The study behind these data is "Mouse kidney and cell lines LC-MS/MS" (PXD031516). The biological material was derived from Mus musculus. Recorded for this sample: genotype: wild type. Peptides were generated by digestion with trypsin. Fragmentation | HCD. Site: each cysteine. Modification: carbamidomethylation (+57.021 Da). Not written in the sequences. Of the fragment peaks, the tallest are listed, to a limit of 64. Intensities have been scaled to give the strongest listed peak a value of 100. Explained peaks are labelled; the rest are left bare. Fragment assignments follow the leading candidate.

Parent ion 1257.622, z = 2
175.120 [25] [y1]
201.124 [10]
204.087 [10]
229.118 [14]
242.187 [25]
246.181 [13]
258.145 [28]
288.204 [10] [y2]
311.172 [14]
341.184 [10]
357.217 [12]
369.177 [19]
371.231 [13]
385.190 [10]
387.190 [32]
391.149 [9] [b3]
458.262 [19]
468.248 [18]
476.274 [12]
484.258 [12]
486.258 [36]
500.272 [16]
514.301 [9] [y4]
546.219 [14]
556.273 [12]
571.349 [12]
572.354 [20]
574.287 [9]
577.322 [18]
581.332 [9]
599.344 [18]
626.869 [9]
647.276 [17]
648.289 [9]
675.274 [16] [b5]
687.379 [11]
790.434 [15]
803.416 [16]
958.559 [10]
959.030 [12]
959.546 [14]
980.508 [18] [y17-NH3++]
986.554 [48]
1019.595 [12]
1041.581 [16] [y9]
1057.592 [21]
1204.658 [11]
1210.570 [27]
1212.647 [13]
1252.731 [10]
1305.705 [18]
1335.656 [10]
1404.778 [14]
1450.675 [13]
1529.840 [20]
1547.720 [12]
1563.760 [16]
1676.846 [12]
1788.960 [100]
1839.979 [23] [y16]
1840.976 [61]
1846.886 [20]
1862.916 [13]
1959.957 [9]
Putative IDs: {"VMCFHPWSDVTLPLMSVPEIR": "probable, 90%"}
Modifications: only the fixed ones
Molecular formula: C114H176N28O30S3
Calculated monoisotopic mass: 2513.2269 Da
Share of listed intensity explained: 11%
Bonds covered: 6 of 20
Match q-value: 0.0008
Source protein: Galactose-1-phosphate uridylyltransferase (Galt, Q03249)
Species: Mus musculus
Precursor neutral mass: 2513.229 Da